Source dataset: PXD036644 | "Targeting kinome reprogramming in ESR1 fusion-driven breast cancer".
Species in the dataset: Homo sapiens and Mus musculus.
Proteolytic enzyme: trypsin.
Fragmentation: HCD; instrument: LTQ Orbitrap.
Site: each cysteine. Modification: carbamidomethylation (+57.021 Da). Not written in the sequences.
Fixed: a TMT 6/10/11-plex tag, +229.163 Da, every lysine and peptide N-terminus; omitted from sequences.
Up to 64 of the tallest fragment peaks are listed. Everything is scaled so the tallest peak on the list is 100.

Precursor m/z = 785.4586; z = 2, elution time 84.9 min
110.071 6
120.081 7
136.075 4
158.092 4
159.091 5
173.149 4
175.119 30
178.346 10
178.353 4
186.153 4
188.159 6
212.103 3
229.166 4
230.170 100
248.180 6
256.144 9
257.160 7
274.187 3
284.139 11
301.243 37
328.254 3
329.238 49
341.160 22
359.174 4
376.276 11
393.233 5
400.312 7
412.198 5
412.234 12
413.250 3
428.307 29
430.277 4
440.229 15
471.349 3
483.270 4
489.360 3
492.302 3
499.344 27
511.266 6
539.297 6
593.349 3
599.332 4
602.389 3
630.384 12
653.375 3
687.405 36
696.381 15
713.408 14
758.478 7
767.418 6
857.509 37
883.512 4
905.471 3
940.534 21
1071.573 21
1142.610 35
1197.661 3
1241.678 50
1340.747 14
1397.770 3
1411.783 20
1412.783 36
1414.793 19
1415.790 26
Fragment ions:
y1 +R: 175.119
y2 +V: 274.187
y4 +GV: 430.277
y6 +PW: 713.408
y8 +VA: 883.512
y9 +G: 940.534
y10 +M: 1071.573
y11 +A: 1142.610
y12 +V: 1241.678
b1 +V: 329.238
b2 +V: 428.307
b3 +A: 499.344
b4 +M: 630.384
b5 +G: 687.405
b7 +VA: 857.509
b10 +PWG: 1197.661
y1-NH3: 158.092
y2-NH3: 257.160
y4-NH3: 413.250
y5-NH3: 599.332
y6-NH3: 696.381
y7-NH3: 767.418
a1: 301.243
a2: 400.312
a3: 471.349
a4: 602.389
PW-CO internal: 256.144
PW internal: 284.139
PWG internal: 341.160
VAMG internal: 359.174
APWG internal: 412.198
PWGV internal: 440.229
PWGVV internal: 539.297
immonium W: 159.091
intact tag: 230.170
Top candidate: VVAMGVAPWGVVR
ID confidence: 99%
PTMs: only the fixed ones
Elemental formula: C70[13C]4H121N18[15N]O16S
Calculated mass: 1568.9064 Da
Precursor error: -2.4 ppm
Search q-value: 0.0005